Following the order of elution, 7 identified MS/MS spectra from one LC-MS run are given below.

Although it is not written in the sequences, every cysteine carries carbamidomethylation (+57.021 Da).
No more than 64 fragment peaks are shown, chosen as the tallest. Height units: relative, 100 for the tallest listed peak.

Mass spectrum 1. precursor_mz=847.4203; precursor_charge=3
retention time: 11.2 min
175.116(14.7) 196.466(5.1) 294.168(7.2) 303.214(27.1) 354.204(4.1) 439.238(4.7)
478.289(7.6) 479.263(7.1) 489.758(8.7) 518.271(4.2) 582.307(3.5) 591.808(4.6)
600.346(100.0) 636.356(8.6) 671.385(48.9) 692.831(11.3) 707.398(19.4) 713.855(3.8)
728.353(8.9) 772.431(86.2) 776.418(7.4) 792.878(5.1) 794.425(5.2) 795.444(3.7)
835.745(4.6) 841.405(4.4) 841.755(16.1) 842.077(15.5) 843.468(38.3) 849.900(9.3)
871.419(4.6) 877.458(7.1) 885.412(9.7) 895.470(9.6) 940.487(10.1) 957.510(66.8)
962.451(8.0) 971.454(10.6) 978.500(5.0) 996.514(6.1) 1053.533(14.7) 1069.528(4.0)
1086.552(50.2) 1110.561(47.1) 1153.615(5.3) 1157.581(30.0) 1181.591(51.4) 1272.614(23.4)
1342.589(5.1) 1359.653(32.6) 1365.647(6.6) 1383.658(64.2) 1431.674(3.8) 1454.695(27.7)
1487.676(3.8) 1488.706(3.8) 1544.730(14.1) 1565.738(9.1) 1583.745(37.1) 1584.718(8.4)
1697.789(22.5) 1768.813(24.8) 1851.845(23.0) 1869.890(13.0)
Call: HRALSAASTTGGASDAENATAPAEKR 99%
Source protein: calcium/calmodulin-dependent protein kinase (SMACR_04619, A0A8S9A796); Location: 344-369; Protein's organism: Sordaria macrospora
Peaks accounted for:
y5	600.35
y7	772.43
y9	957.51
b15	1383.66
b13	1181.59
y10	1086.55
y6	671.39
b12	1110.56
y8	843.47
b17	1583.75
y13	1359.65
y11	1157.58
b16	1454.70
y2	303.21
b19	1768.81
y12	1272.61
b20-H2O	1851.85
b18	1697.79
b7	707.40
parent-NH3+++	841.76
b11	1053.53
y1	175.12
y16	1544.73
b20	1869.89
y9-NH3	940.49
b9	895.47
b17-H2O	1565.74
b10-H2O++	489.76
b6	636.36
b21-NH3++	962.45
b4	478.29
b8-H2O	776.42
b2	294.17
b9-H2O	877.46
y9++	479.26
b15-H2O	1365.65
b10	996.51
b8	794.43
b10-H2O	978.50
b9-H2O++	439.24
parent-H2O+++	841.41
b11-H2O++	518.27
b7++	354.20
y10-NH3	1069.53
b13-H2O++	582.31

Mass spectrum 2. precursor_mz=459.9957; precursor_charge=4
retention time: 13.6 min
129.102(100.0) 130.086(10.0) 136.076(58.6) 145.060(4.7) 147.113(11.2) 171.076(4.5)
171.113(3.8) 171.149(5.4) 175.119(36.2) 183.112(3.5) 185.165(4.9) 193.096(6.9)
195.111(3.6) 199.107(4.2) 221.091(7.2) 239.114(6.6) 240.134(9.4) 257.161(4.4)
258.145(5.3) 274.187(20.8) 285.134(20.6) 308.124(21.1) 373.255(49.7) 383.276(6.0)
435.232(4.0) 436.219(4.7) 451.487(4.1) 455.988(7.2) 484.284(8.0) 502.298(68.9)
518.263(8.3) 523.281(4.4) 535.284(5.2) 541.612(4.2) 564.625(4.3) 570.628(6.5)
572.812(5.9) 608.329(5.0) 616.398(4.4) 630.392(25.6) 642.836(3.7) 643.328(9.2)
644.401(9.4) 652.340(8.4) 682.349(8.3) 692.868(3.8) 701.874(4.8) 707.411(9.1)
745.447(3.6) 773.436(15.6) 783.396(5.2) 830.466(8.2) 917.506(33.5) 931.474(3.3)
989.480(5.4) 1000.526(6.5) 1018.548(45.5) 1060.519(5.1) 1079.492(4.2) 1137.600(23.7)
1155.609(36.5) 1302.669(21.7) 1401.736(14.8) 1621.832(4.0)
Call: KSGYVFHTSAEKEVVR 99%
Source protein: Actin-like protein (SMACR_07827, A0A8S8ZSI6); Location: 198-213; Protein's organism: Sordaria macrospora
Peaks accounted for:
y4	502.30
imm(Y)	136.08
y3	373.26
y9	1018.55
y10	1155.61
y1	175.12
y8	917.51
y5	630.39
y10-H2O	1137.60
y11	1302.67
internal SGY	308.12
y2	274.19
internal FH	285.13
y12	1401.74
internal EK-H2O	240.13
y11-NH3++	643.33
b6	682.35
b5-NH3	518.26
y7	830.47
y4-H2O	484.28
internal GY	221.09
internal GY-CO	193.10
internal HT	239.11
y9-H2O	1000.53
b9-H2O	989.48
internal EK	258.15
b5	535.28
b10-H2O	1060.52
b4	436.22
internal SG	145.06
y2-NH3	257.16
b2-NH3	199.11
y14	1621.83
y12-NH3++	692.87
y11-H2O++	642.84

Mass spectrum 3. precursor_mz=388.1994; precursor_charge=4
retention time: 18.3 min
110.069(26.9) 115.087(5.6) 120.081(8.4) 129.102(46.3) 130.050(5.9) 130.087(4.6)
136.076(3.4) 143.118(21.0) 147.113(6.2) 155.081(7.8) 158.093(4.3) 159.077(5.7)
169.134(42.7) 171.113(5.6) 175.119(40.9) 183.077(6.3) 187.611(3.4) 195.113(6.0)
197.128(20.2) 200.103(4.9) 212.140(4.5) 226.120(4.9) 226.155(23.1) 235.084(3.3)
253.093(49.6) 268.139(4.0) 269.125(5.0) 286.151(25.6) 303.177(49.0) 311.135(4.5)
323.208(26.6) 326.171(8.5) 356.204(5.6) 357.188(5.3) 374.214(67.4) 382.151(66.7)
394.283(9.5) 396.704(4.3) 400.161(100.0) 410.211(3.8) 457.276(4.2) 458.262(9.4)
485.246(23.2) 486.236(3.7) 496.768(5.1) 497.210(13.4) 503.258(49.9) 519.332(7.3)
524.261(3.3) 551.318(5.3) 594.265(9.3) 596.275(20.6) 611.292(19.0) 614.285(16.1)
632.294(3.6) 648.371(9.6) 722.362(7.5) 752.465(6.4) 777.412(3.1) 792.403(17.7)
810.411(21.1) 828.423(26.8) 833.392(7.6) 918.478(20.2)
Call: HDFPPKPVEEAQR 99%
Source protein: Uncharacterized protein (SMACR_01511, A0A8S8ZJU7); Location: 518-530; Protein's organism: Sordaria macrospora
Peaks accounted for:
b3	400.16
y3	374.21
b3-H2O	382.15
y4	503.26
b2	253.09
y2	303.18
internal PV-CO	169.13
y1	175.12
y7	828.42
internal PPK	323.21
y2-NH3	286.15
y4-H2O	485.25
internal PK	226.16
y7-H2O	810.41
internal PV	197.13
b8	918.48
y5-H2O	614.29
b4	497.21
internal PPKPVE	648.37
b5	594.27
internal PVE	326.17
imm(F)	120.08
b6	722.36
internal PPKPV	519.33
internal PP	195.11
y3-H2O	356.20
y3-NH3	357.19
internal PKPVE	551.32
internal AQ	200.10
y1-NH3	158.09
b7++	410.21
y4-NH3	486.24
y5	632.29
y3++	187.61
b2-H2O	235.08
b9++	524.26

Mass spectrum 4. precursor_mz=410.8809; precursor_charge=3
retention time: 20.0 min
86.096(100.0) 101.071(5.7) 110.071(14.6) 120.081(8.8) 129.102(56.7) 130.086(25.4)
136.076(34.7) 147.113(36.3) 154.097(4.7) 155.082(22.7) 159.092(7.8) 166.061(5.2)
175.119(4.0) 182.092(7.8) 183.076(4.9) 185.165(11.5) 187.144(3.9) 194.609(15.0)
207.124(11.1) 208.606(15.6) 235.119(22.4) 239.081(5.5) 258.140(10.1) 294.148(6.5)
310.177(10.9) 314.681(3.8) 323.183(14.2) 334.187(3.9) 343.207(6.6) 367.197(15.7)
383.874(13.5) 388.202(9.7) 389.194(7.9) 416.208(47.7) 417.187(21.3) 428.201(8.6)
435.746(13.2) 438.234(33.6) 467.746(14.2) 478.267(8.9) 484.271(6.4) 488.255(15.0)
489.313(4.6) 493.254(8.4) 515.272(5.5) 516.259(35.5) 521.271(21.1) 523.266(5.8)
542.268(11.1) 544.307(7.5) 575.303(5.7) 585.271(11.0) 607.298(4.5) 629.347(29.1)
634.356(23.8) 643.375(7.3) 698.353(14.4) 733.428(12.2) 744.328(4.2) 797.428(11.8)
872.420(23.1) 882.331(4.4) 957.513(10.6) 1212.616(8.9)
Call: QAPHVLM(ox)AGYK 99%
Source protein: DNA-directed RNA polymerase RBP11-like dimerisation domain-containing protein (SMACR_02632, A0A8S9A5K0); Location: 52-62; Protein's organism: Sordaria macrospora
Peaks accounted for:
imm(L/I)	86.10
y1-H2O	129.10
b4-H2O	416.21
y1	147.11
b5-NH3	516.26
imm(Y)	136.08
y4	438.23
b6-NH3	629.35
y1-NH3	130.09
y6-CH4SO	634.36
internal PH	235.12
b4-NH3	417.19
y5-CH4SO	521.27
y3	367.20
b4-H2O++	208.61
imm(H)	110.07
y6	698.35
y8++	467.75
y8-CH4SO++	435.75
y7-CH4SO	733.43
y7	797.43
internal PH-CO	207.12
y5	585.27
y2	310.18
b5-H2O++	258.14
b7-H2O++	388.20
b2-H2O	182.09
a1	101.07
b5-H2O	515.27
b2-NH3	183.08
internal PHV	334.19
b6-H2O++	314.68

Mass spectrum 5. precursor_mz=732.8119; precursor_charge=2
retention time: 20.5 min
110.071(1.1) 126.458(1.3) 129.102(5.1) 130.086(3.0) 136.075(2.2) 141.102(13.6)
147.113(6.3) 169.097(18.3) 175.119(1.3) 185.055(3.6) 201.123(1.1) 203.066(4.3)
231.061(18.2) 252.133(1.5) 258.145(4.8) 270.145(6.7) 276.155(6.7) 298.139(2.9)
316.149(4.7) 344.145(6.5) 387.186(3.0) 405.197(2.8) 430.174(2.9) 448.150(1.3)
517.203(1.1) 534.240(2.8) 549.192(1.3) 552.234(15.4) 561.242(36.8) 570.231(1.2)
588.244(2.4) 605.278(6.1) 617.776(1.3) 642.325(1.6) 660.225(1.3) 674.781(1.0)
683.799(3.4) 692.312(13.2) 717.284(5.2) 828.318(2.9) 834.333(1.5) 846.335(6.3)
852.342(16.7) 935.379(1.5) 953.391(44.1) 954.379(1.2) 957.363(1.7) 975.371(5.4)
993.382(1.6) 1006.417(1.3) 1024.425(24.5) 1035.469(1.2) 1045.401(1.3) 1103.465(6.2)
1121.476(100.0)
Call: DDIPATCSAEEEK 99%
Source protein: Phytanoyl-CoA dioxygenase family protein (SMACR_03481, A0A8S8ZXQ5); Location: 125-137; Protein's organism: Sordaria macrospora
Peaks accounted for:
y10	1121.48
y8	953.39
y10++	561.24
y9	1024.43
internal PA	169.10
b2	231.06
y7	852.34
y10-H2O++	552.23
internal PA-CO	141.10
y6	692.31
internal PAT	270.15
y2	276.16
b3	344.15
y1	147.11
y10-H2O	1103.47
y5	605.28
y1-H2O	129.10
y2-H2O	258.15
a3	316.15
a2	203.07
y3-H2O	387.19
y1-NH3	130.09
internal PATC	430.17
y3	405.20
y4	534.24
internal PATCSA	588.24
y7-H2O	834.33
y8-H2O	935.38
internal PAT-H2O	252.13
y9-H2O	1006.42
internal CSAE	448.15

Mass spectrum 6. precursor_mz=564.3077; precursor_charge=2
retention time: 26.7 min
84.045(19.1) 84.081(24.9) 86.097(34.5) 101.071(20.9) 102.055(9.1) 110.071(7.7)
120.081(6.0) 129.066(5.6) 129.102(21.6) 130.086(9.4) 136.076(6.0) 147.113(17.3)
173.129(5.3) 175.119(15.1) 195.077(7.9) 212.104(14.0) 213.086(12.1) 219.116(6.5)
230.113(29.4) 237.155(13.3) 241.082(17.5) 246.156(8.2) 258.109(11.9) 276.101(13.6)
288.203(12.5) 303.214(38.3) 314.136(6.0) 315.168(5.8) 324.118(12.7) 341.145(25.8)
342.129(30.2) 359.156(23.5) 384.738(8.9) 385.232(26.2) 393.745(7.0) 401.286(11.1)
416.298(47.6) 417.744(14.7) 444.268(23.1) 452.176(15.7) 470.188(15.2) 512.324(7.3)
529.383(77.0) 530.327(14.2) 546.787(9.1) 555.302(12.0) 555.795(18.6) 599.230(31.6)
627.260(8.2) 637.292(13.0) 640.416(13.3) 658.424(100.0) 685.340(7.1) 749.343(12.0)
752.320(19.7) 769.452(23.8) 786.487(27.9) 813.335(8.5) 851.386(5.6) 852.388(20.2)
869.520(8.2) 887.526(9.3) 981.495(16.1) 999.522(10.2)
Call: (pyro)-QETQELLRK 99%
Source protein: Methyltransferase (SMACR_07006, A0A8S8ZRQ7); Location: 130-138; Protein's organism: Sordaria macrospora
Peaks accounted for:
y5	658.42
y4	529.38
y3	416.30
y2	303.21
imm(L/I)	86.10
b5	599.23
b3	342.13
internal TQ	230.11
y6	786.49
y6-NH3++	385.23
internal ETQ-H2O	341.15
imm(K-NH3)	84.08
y6-NH3	769.45
internal ETQ	359.16
y7++	444.27
y1-H2O	129.10
imm(Q)	101.07
a1	84.05
parent-NH3++	555.80
b2	241.08
y1	147.11
b8	981.50
b4-H2O	452.18
b4	470.19
internal TQ-H2O	212.10
y5-H2O	640.42
b3-H2O	324.12
a2	213.09
parent-H2O++	555.30
internal QE	258.11
y1-NH3	130.09
y7	887.53
imm(E)	102.06
y6-H2O++	384.74
y7-H2O	869.52
y6++	393.75
a3	314.14
Further peaks fit a co-eluting peptide: GAM(ox)VDFDEAR, 2+, precursor 563.75. Ions: b2 129.07, y1 175.12, y2 246.16, b3 276.10, y5 637.29, y6 752.32, y7 851.39

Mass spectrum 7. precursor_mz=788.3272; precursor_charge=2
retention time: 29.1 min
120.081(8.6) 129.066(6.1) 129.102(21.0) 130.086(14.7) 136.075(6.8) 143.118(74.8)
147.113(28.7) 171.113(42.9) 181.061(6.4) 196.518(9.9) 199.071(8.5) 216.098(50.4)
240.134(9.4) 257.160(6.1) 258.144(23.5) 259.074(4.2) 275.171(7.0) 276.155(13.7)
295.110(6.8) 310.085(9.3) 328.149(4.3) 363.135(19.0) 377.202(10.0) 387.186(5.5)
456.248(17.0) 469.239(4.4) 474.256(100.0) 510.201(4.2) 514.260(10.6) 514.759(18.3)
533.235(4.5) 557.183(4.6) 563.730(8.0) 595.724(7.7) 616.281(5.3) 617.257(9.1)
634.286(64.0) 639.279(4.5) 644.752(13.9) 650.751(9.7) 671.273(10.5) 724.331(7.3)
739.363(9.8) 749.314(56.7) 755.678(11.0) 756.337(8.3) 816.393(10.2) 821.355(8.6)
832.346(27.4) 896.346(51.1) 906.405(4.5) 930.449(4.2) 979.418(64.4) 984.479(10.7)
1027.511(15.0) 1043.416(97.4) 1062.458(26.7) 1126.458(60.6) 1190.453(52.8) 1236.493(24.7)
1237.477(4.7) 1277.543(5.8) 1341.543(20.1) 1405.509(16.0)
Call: GISQM(ox)FM(ox)DCPTEK 99%
Source protein: RNA helicase (SMACR_03227, A0A8S8ZZ79); Location: 287-299; Protein's organism: Sordaria macrospora
Peaks accounted for:
y4	474.26
y8	1043.42
a2	143.12
y8-CH4SO	979.42
y5	634.29
y9-CH4SO	1126.46
y6	749.31
y9	1190.45
y7	896.35
internal SQ	216.10
b2	171.11
y1	147.11
y7-CH4SO	832.35
b11-CH4SO	1236.49
b3	258.14
y1-H2O	129.10
y11-CH4SO	1341.54
internal SQM(ox)	363.14
y4-H2O	456.25
y1-NH3	130.09
y2	276.16
y3	377.20
y10-H2O++	650.75
b3-H2O	240.13
y5-NH3	617.26
imm(F)	120.08
y9-CH4SO++	563.73
y9++	595.72
internal M(ox)F	295.11
y5-H2O	616.28
b5	533.24
b5-CH4SO	469.24
internal PTE	328.15
internal SQM(ox)F	510.20

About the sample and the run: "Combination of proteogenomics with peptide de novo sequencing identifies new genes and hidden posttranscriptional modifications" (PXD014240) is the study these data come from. Source organism: Sordaria macrospora. The sample: strain: R19027 (wild type); genotype: wild type; genome: PRJNA391581; material: mycelium; time: 7 days; medium: BMM liquid medium; method: trypsin digestion, pH 8. Proteolysis: trypsin.